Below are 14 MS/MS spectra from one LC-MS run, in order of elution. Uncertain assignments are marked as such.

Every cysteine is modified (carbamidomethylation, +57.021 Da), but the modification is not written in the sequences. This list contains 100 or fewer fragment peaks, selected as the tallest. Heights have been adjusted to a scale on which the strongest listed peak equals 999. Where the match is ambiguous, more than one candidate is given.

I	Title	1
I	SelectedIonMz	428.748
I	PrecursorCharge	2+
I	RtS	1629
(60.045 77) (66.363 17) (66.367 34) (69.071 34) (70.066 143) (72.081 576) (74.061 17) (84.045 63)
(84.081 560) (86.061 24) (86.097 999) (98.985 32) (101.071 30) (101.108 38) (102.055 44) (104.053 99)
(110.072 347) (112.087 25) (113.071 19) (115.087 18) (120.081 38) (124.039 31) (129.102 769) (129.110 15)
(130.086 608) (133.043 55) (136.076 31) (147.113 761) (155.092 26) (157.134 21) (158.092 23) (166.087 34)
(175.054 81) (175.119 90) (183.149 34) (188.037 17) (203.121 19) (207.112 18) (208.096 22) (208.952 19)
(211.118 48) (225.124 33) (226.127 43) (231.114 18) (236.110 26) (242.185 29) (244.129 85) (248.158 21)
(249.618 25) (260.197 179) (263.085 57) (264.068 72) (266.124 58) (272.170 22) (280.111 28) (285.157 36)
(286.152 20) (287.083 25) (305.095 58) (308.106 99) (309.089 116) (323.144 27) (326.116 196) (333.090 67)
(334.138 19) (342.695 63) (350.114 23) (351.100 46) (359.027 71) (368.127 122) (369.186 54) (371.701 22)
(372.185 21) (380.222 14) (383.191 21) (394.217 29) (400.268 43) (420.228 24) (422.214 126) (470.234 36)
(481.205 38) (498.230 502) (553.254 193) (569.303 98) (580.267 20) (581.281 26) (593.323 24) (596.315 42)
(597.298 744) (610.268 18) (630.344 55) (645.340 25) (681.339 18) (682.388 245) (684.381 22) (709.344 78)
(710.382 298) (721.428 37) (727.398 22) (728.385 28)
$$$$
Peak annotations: 147.11 = y1, 260.20 = y2, 380.22 = y6^2+, 369.19 = b3, 498.23 = b4, 249.62 = b4^2+, 597.30 = b5, 710.38 = b6, 129.10 = y1-H2O, 130.09 = y1-NH3, 242.19 = y2-H2O, 481.21 = b4-NH3, 580.27 = b5-NH3, 70.07 = a1, 470.23 = a4, 569.30 = a5, 682.39 = a6, 72.08 = imm V, 84.05 = imm E-H2O, 84.08 = imm K-NH3, 86.10 = imm L/I, 101.11 = imm K, 102.06 = imm E, 112.09 = imm R-NH3
ID: [Delta:H(2)C(2)]-ARDEVIK, 55%

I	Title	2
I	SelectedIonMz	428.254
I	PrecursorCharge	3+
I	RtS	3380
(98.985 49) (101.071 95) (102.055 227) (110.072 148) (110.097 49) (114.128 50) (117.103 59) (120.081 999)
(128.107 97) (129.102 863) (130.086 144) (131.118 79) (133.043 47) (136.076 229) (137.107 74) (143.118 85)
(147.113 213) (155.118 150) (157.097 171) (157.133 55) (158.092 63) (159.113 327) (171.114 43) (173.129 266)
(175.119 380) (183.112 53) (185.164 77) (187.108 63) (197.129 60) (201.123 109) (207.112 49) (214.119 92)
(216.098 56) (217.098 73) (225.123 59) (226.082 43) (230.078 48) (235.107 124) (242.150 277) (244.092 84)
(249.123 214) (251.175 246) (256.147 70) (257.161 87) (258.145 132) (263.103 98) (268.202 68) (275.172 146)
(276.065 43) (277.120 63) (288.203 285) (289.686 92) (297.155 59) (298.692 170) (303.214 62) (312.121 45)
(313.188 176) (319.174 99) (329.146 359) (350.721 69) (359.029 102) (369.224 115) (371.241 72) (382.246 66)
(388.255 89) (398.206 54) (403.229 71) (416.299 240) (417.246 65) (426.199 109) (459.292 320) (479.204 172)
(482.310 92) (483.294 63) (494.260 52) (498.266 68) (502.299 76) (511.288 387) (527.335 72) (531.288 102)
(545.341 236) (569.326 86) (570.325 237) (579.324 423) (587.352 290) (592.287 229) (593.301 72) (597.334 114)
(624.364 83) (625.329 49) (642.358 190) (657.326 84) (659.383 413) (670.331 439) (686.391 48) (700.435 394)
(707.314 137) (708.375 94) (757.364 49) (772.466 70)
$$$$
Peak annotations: 147.11 = y1, 303.21 = y2, 416.30 = y3, 545.34 = y4, 659.38 = y5, 772.47 = y6, 268.20 = b2, 382.25 = b3, 511.29 = b4, 256.15 = b4^2+, 129.10 = y1-H2O, 130.09 = y1-NH3, 527.34 = y4-H2O, 642.36 = y5-NH3, 251.18 = b2-NH3, 183.11 = b3-NH3^2+, 494.26 = b4-NH3, 483.29 = a4, 102.06 = imm E
ID: [Delta:H(2)C(2)]-LKNELNELRK, 85%

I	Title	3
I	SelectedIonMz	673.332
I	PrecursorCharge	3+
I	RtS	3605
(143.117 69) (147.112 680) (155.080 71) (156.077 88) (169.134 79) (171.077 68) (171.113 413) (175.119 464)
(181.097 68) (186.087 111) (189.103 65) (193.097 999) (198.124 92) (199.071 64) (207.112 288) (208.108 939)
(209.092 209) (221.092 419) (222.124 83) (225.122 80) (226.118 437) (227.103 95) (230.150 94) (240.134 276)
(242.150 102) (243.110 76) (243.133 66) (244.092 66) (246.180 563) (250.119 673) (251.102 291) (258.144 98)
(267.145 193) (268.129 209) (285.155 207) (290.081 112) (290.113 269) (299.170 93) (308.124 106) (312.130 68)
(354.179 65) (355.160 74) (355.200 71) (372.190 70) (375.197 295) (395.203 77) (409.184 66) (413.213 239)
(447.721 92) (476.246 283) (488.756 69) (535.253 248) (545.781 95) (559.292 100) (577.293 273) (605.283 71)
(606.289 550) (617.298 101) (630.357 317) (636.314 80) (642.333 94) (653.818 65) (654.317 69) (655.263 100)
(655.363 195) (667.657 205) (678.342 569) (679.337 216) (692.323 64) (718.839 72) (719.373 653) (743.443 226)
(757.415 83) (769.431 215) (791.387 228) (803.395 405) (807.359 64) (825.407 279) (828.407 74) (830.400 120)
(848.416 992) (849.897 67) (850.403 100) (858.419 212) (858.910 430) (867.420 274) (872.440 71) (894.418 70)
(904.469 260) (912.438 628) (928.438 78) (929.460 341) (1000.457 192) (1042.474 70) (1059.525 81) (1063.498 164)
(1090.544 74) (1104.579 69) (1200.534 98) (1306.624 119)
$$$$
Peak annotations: 147.11 = y1, 246.18 = y2, 535.25 = y4, 268.13 = y4^2+, 606.29 = y5, 719.37 = y6, 848.42 = y7, 488.76 = y8^2+, 1090.54 = y9, 545.78 = y9^2+, 1306.62 = y11, 653.82 = y11^2+, 803.40 = y14^2+, 867.42 = y15^2+, 285.16 = b2, 413.21 = b3, 207.11 = b3^2+, 928.44 = b8, 1042.47 = b9, 830.40 = y7-H2O, 858.42 = y15-H2O^2+, 858.91 = y15-NH3^2+, 267.15 = b2-H2O, 395.20 = b3-H2O, 667.66 = p-NH3^3+, 299.17 = int QGL, 354.18 = int NKE-H2O, 372.19 = int NKE, 654.32 = y11^2+ 13C
ID: [Acetyl]-NKQGLETDNKELACEVK, 90%

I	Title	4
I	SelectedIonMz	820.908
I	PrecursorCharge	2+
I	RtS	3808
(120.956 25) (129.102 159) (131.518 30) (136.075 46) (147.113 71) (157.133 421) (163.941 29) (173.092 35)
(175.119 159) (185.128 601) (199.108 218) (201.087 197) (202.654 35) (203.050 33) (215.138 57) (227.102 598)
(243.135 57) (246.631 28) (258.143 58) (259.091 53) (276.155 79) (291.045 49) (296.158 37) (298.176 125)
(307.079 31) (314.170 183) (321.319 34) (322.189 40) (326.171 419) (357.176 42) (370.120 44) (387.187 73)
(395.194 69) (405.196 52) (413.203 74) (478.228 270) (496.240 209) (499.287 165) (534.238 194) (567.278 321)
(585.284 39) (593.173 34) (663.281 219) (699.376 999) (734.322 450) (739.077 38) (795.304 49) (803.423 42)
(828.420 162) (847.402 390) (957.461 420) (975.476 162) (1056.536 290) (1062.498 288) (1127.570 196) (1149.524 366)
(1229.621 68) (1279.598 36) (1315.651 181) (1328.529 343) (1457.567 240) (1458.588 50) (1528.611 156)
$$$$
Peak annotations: 175.12 = y1, 699.38 = y6, 828.42 = y7, 957.46 = y8, 1056.54 = y9, 1127.57 = y10, 1315.65 = y12, 227.10 = b2, 326.17 = b3, 413.20 = b4, 585.28 = b6, 395.19 = b4-H2O, 496.24 = b5-H2O, 567.28 = b6-H2O, 199.11 = a2, 298.18 = a3, 173.09 = int TA, 258.14 = int AVS, 259.09 = int EE, 296.16 = int PPT
ID: [Delta:H(2)C(2)]-EAVSTAVEEPPTTQR, 85%

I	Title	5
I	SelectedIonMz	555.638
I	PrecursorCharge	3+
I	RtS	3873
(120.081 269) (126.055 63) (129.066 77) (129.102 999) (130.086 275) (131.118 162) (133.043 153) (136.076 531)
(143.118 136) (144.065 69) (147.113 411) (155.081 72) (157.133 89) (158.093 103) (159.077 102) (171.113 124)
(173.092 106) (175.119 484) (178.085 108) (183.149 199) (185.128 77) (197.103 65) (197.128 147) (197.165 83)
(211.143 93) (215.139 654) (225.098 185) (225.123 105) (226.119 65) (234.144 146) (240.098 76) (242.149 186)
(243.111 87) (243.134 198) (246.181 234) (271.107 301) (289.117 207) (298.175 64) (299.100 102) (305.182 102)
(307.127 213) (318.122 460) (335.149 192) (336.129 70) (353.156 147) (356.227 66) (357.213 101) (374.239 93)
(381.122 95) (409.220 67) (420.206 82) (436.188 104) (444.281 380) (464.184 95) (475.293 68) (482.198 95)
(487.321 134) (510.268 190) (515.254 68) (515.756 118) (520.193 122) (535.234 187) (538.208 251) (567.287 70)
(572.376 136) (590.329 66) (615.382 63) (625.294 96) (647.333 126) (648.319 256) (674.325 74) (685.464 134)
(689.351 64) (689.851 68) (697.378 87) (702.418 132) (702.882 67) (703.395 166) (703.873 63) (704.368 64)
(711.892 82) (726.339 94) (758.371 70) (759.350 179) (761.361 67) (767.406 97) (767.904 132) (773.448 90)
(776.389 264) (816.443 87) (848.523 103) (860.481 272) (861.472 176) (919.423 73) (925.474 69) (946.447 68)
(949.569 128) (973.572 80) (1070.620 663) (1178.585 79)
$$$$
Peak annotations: 147.11 = y1, 246.18 = y2, 374.24 = y3, 487.32 = y4, 615.38 = y5, 702.42 = y6, 773.45 = y7, 860.48 = y8, 973.57 = y9, 1070.62 = y10, 711.89 = y13^2+, 243.13 = b2, 1178.59 = b11, 129.10 = y1-H2O, 130.09 = y1-NH3, 356.23 = y3-H2O, 357.21 = y3-NH3, 702.88 = y13-H2O^2+, 767.41 = y14-H2O^2+, 767.90 = y14-NH3^2+, 225.12 = b2-H2O, 674.33 = b6-H2O, 215.14 = a2, 298.18 = int PLS, 353.16 = int QSH, 482.20 = int Q[Deamidated]QSH
ID: LQ[Deamidated]QSHPLSASQIQVK, 65%; LQQ[Deamidated]SHPLSASQIQVK, 20%; LQQSHPLSASQIQVK with an M+1 precursor, 10%

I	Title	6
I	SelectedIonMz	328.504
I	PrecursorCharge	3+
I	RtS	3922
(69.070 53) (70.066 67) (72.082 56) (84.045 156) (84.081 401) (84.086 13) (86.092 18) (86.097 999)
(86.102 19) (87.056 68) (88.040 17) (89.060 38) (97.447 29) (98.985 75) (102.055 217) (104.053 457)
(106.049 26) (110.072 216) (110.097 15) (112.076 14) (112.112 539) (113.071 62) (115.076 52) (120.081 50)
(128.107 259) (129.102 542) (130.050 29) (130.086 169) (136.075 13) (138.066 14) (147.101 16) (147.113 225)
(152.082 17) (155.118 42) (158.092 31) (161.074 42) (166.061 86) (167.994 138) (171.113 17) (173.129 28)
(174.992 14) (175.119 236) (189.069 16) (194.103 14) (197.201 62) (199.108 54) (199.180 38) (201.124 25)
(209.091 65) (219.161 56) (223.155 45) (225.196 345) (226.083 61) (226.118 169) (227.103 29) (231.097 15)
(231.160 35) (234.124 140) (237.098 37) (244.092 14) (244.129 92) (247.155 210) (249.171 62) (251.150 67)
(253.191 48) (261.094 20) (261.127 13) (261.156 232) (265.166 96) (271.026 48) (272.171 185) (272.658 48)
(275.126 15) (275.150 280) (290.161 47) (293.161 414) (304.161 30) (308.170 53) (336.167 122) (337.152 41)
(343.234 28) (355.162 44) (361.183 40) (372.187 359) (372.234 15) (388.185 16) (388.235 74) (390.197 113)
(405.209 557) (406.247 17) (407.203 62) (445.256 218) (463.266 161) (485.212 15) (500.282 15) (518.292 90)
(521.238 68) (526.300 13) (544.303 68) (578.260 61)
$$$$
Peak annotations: 147.11 = y1, 261.16 = y2, 390.20 = y3, 521.24 = y4, 578.26 = y5, 293.16 = b2, 406.25 = b3, 463.27 = b4, 129.10 = y1-H2O, 130.09 = y1-NH3, 244.13 = y2-NH3, 372.19 = y3-H2O, 275.15 = b2-H2O, 388.24 = b3-H2O, 445.26 = b4-H2O, 128.11 = a1, 265.17 = a2, 161.07 = int GM-CO, 171.11 = int IG, 189.07 = int GM, 223.16 = int HI-CO, 226.08 = int EN-H2O, 244.09 = int EN, 251.15 = int HI, 308.17 = int HIG, 84.05 = imm E-H2O, 84.08 = imm K-NH3, 86.10 = imm L/I, 87.06 = imm N, 102.06 = imm E, 104.05 = imm M, 110.07 = imm H
ID: [Acetyl]-LHIGMENK, 85%

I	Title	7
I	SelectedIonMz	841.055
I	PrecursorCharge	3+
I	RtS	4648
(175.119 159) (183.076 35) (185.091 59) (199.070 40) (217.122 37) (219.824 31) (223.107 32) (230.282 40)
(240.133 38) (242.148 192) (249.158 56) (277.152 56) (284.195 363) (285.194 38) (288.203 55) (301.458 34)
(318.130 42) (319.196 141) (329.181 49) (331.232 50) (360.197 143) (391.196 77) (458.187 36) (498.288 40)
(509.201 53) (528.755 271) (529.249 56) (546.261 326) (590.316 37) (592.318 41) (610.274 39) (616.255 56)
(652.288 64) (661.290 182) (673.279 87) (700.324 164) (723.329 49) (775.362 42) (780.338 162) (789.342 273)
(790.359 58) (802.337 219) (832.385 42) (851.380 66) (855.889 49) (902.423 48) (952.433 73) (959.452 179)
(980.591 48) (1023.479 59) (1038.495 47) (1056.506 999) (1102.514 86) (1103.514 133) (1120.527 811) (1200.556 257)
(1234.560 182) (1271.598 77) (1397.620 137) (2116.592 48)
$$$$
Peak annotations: 175.12 = y1, 360.20 = y3, 546.26 = y5, 661.29 = y6, 789.34 = y7, 902.42 = y8, 959.45 = y9, 1056.51 = y10, 528.76 = y10^2+, 1200.56 = y12, 1271.60 = y13, 242.15 = b2, 329.18 = b3, 1038.50 = y10-H2O, 855.89 = y18-H2O^2+, 775.36 = b7-H2O, 185.09 = int SP, 318.13 = int STE, 458.19 = int PSGSE
ID: LQSTEFSPSGSEAGSPGLQN[Deamidated]GEGQR, 99%

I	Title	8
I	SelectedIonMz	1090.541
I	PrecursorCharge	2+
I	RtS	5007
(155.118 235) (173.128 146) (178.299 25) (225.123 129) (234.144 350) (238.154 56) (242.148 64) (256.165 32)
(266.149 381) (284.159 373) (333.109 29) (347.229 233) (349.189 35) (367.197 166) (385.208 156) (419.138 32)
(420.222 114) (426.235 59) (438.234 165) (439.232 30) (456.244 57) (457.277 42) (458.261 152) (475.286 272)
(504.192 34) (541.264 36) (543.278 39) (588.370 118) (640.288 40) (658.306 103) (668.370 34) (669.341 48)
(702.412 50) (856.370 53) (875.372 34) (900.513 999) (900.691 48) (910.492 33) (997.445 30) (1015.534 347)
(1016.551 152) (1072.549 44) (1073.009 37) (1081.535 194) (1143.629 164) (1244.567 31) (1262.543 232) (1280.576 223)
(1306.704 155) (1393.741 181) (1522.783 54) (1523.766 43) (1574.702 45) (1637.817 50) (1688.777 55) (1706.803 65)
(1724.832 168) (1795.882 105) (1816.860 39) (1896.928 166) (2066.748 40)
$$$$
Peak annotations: 234.14 = y2, 347.23 = y3, 475.29 = y4, 588.37 = y5, 702.41 = y6, 900.51 = y8, 1015.53 = y9, 1143.63 = y10, 1306.70 = y11, 1393.74 = y12, 1522.78 = y13, 1637.82 = y14, 1724.83 = y15, 1795.88 = y16, 1896.93 = y17, 284.16 = b2, 385.21 = b3, 456.24 = b4, 543.28 = b5, 658.31 = b6, 1280.58 = b11, 457.28 = y4-H2O, 458.26 = y4-NH3, 1706.80 = y15-H2O, 266.15 = b2-H2O, 367.20 = b3-H2O, 438.23 = b4-H2O, 640.29 = b6-H2O, 856.37 = b8-H2O, 1262.54 = b11-H2O, 1574.70 = b14-H2O, 1688.78 = b15-NH3, 256.17 = a2, 1081.54 = p-H2O^2+, 242.15 = int IQ, 419.14 = int SDES, 426.24 = int PTNI
ID: [Acetyl]-LQTASDESYKDPTNIQLSK, 80%

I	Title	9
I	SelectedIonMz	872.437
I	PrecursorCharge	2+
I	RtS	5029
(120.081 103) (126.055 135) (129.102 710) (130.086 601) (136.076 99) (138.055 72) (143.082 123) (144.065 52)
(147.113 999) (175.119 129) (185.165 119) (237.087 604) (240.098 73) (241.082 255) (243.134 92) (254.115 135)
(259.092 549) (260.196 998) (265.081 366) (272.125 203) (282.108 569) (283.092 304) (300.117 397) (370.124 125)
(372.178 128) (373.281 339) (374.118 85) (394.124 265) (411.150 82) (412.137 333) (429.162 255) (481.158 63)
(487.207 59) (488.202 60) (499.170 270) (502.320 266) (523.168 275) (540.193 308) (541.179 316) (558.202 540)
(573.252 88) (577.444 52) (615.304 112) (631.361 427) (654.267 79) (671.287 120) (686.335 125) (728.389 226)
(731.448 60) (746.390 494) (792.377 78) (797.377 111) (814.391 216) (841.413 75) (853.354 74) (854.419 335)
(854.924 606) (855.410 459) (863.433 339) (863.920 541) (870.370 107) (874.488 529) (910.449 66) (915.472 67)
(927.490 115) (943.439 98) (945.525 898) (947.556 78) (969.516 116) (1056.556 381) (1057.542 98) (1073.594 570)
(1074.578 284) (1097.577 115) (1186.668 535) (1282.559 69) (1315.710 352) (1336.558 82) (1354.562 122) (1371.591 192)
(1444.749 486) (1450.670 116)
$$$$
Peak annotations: none
ID: no peptide assigned

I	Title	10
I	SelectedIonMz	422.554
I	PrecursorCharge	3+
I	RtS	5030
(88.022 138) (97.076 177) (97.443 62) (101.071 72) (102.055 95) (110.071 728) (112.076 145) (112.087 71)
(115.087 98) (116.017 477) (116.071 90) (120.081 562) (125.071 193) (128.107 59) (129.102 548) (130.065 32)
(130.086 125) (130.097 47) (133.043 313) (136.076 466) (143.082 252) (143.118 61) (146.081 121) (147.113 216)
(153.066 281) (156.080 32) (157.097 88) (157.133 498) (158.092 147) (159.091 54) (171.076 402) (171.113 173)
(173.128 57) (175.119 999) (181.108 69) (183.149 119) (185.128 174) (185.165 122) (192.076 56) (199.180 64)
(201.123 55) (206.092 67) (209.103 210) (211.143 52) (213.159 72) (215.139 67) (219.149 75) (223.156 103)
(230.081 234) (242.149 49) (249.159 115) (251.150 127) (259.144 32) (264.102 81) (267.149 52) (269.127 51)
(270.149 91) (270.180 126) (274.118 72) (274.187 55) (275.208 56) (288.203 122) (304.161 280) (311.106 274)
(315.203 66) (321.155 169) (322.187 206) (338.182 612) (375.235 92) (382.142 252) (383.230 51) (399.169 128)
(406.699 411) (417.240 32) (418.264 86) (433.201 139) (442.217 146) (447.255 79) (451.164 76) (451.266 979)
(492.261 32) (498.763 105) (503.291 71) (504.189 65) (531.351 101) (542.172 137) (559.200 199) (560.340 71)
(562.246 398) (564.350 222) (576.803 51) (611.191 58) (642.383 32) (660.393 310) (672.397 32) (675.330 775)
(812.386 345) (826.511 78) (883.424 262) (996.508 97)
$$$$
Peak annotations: 175.12 = y1, 304.16 = y2, 433.20 = y3, 562.25 = y4, 675.33 = y5, 812.39 = y6, 406.70 = y6^2+, 883.42 = y7, 442.22 = y7^2+, 996.51 = y8, 498.76 = y8^2+, 576.80 = y10^2+, 171.08 = b2, 270.15 = b3, 383.23 = b4, 158.09 = y1-NH3, 153.07 = b2-H2O, 143.08 = a2, 242.15 = a3, 270.18 = int GVL, 322.19 = int LAH, 102.06 = imm E, 110.07 = imm H, 112.09 = imm R-NH3
ID: [Acetyl]-AGVLAHLEEER, 85%

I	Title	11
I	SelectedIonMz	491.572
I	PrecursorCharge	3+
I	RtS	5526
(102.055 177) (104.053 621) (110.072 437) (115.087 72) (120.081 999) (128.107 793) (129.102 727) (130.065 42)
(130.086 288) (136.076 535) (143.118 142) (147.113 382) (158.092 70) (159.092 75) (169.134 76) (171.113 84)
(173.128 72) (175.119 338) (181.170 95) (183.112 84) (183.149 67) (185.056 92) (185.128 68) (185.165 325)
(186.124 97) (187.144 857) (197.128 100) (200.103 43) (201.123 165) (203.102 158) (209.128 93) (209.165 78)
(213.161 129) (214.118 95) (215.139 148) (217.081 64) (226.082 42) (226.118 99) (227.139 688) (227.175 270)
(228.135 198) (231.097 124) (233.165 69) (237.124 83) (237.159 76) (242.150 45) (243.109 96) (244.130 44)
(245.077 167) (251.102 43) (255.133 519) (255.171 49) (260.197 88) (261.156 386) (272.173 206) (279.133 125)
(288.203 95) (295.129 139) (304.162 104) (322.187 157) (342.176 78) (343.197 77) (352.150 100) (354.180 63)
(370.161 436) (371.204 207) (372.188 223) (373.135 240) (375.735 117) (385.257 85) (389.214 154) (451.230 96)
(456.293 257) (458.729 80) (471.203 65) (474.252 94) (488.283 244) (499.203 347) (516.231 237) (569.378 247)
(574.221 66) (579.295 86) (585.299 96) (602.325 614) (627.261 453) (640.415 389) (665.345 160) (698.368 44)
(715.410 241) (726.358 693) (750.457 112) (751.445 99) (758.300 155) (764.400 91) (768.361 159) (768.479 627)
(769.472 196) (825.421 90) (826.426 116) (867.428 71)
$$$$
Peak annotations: 147.11 = y1, 261.16 = y2, 389.21 = y3, 488.28 = y4, 602.33 = y5, 715.41 = y6, 255.13 = b2, 370.16 = b3, 499.20 = b4, 627.26 = b5, 758.30 = b6, 129.10 = y1-H2O, 130.09 = y1-NH3, 244.13 = y2-NH3, 371.20 = y3-H2O, 372.19 = y3-NH3, 585.30 = y5-NH3, 237.12 = b2-H2O, 352.15 = b3-H2O, 227.14 = a2, 342.18 = int NVQ, 373.14 = int DEQ, 102.06 = imm E, 104.05 = imm M
ID: [Delta:H(2)C(2)]-EVDEQMLNVQNK, 85%

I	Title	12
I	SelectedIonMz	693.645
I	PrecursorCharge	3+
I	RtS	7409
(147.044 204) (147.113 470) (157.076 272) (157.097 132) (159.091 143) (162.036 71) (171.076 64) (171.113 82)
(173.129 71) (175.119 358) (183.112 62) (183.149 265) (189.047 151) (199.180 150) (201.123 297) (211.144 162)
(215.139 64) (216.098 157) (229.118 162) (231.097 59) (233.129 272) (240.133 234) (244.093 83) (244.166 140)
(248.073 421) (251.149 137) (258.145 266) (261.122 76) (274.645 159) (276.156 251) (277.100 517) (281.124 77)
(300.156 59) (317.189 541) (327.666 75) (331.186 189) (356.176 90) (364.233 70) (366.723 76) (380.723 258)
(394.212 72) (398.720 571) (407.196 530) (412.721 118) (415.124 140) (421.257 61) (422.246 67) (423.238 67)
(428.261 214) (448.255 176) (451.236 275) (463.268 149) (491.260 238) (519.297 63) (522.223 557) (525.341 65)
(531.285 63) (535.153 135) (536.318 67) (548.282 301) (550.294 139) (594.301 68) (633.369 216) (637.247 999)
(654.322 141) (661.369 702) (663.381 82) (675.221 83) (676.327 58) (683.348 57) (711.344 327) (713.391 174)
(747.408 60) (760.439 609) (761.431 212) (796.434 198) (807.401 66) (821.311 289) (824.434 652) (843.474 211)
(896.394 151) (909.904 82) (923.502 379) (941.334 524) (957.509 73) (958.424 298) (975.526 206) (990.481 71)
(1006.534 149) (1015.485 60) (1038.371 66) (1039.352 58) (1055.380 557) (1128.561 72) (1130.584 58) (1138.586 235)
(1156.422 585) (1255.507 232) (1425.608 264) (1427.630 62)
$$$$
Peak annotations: 175.12 = y1, 548.28 = y4, 274.65 = y4^2+, 711.34 = y5, 356.18 = y5^2+, 300.16 = b3, 215.14 = a2
ID: IEGFPFAEETDMYPEFR with an M+1 precursor, 60%

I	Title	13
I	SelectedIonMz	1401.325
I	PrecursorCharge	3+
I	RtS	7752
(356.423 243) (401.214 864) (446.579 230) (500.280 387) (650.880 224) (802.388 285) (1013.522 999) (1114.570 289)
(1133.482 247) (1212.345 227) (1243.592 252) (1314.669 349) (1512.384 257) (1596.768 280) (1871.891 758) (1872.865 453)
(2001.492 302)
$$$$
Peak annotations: 401.21 = y3, 500.28 = y4, 1013.52 = y9, 1114.57 = y10, 1243.59 = y11, 1314.67 = y12, 1871.89 = y18, 802.39 = b7, 1596.77 = y16-H2O
ID: SQKEELSPGGLCPLVESTSEEAPCGSGVAETPLSTDVPER with an M+2 precursor, 60%

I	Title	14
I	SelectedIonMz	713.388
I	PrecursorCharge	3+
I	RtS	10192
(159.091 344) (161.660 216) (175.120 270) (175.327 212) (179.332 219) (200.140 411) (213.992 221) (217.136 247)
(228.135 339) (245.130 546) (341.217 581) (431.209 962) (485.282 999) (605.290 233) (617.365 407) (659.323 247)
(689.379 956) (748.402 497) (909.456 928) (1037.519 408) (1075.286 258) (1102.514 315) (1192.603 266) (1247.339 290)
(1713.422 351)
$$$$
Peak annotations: 175.12 = y1, 485.28 = y4, 689.38 = y6, 909.46 = y8, 1037.52 = y9, 228.14 = b2, 341.22 = b3, 200.14 = a2, 217.14 = int FP-CO, 245.13 = int FP
ID: NLIVIFADTLQGYGFPVNR with an M+1 precursor, 90%

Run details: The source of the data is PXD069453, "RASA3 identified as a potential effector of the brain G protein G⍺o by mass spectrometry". Organism of origin: Mus musculus. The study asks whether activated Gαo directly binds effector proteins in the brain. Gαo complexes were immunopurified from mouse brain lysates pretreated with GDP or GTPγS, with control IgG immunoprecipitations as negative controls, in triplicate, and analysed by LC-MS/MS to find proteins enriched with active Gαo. Sample details: material: whole brain lysate immunoprecipitate; treatment: anti-Gαo IP, GDP; dose: 100 µM nucleotide; extract: gel plug in-gel tryptic digest. Proteins were cut into peptides with trypsin. Mass spectrometer Q Exactive Plus, fragmentation HCD.